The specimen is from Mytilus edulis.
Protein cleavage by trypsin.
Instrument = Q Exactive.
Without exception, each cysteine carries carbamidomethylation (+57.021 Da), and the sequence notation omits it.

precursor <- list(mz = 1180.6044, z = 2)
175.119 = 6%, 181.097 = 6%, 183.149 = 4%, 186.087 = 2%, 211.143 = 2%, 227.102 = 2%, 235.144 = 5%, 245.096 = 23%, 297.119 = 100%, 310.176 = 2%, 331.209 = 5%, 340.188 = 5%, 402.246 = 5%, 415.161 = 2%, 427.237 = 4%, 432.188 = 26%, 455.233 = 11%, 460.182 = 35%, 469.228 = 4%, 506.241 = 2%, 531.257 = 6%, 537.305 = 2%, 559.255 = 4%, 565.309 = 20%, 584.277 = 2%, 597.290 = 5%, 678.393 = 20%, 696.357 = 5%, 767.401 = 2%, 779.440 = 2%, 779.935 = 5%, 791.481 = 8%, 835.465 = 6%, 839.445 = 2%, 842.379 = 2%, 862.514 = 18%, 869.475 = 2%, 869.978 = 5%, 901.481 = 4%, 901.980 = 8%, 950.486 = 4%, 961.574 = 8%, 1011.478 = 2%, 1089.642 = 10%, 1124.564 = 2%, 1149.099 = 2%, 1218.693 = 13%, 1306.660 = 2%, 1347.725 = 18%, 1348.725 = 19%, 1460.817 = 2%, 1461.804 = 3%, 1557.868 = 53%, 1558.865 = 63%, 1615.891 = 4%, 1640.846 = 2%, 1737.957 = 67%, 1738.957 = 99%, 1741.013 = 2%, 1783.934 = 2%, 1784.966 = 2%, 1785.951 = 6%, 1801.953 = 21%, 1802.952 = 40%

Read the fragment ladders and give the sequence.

Precursor m/z = 1180.6044, charge = 2+, neutral mass = 2359.194 Da.

y fragments, read from the C-terminus, starting with one water and one proton (19.018):
y1 175.119: +156.101 = R
y ion 331.209: +156.090 = a gap that fits R, or G + V (order open)
y ion 402.246: +71.037 = A
y ion 565.309: +163.063 = Y
y ion 678.393: +113.084 = L/I
y ion 791.481: +113.088 = L/I
y ion 862.514: +71.033 = A
y ion 961.574: +99.060 = V
y ion 1089.642: +128.068 = Q
y ion 1218.693: +129.051 = E
y ion 1347.725: +129.032 = E
y ion 1460.817: +113.092 = L/I
y ion 1557.868: +97.051 = P
y ion 1801.953: +244.085 = a gap that fits D + E, or M(+15.99) + P (order open)
Step from the final y ion to the whole peptide (MH+): 558.25 = a gap of unknown composition

b series, read from the N-terminus, beginning at a proton (1.007):
b ion 297.119: +296.112 = a gap of unknown composition
b ion 460.182: +163.063 = Y
b ion 559.255: +99.073 = V

The steps fix <296.112>YV<244.085>PLEEQVALLYA<156.090>R, where a mass stands for residues that they leave open. I and L are not distinguished.

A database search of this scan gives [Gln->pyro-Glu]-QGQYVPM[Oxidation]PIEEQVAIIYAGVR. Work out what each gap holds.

296.112: [Gln->pyro-Glu]-QGQ, 296.112 by calculation
244.085: PM[Oxidation], 244.088 by calculation
156.090: GV, 156.090 by calculation
Whole peptide: calculated 2359.188 Da, measured 2359.194.

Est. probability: 99%
Explained peaks:
175.119  y1
183.149  internal-PI-CO
186.087  internal-GQ
211.143  internal-PI
245.096  internal-PM[Oxidation]
297.119  b3
331.209  y3
340.188  internal-PIE
402.246  y4
432.188  a4
455.233  internal-PM[Oxidation]PI
460.182  b4
469.228  internal-PIEE
531.257  a5
559.255  b5
565.309  y5
584.277  internal-PM[Oxidation]PIE
597.290  internal-PIEEQ
678.393  y6
696.357  internal-PIEEQV
779.440  y14^2+
791.481  y7
862.514  y8
869.475  y16-CH4SO^2+
901.481  y16^2+
901.980  y16^2+ isotope
961.574  y9
1089.642  y10
1218.693  y11
1347.725  y12
1348.725  y12 isotope
1460.817  y13
1557.868  y14
1558.865  y14 isotope
1737.957  y16-CH4SO
1738.957  y16-CH4SO isotope
1783.934  y16-H2O
1801.953  y16
1802.952  y16 isotope